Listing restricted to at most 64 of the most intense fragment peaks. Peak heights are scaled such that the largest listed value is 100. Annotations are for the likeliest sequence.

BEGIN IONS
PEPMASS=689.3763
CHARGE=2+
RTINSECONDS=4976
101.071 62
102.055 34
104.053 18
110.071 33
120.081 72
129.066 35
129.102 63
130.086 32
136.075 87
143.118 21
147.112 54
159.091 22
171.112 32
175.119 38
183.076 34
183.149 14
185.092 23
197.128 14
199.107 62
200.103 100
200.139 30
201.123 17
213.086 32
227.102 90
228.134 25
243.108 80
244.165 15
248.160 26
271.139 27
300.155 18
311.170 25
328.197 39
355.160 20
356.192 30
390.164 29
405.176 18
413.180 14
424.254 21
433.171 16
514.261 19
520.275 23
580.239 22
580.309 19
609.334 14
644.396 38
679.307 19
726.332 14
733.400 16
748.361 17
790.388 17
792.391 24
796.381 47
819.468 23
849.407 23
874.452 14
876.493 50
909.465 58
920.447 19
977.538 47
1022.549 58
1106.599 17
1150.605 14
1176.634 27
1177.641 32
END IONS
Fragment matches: 147.112 y1; 580.309 y5; 796.381 y7; 909.465 y8; 1022.549 y9; 129.066 b2; 243.108 b3; 356.192 b4; 129.102 y1-H2O; 130.086 y1-NH3; 101.071 a2; 328.197 a4; 136.075 imm. Y
Peptide matches:
1) GANILLTDNGYVK (0.90)
Modifications: none
Monoisotopic mass: 1376.7300 Da
Bonds covered: 7 of 12
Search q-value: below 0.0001
Stretches of unproven order: G1-A2, T7-D8, N9-V12

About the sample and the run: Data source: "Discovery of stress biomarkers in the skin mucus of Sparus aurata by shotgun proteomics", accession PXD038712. This sample is of Sparus aurata origin. Gilthead seabream were exposed to mild and more intense levels of different stressors (overcrowding, repeated net-handling, hypoxia) in triplicate tanks, with four fish per tank sampled. Skin mucus proteomes were profiled by shotgun proteomics to find minimally invasive stress biomarkers and stress-related pathway changes. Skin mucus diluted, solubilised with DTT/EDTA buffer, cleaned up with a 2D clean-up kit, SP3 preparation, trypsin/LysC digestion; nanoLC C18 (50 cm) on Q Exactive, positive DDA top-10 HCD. Experimental condition: material: skin mucus; treatment: hypoxia. Digestion was done with trypsin. MS/MS acquired on Q Exactive.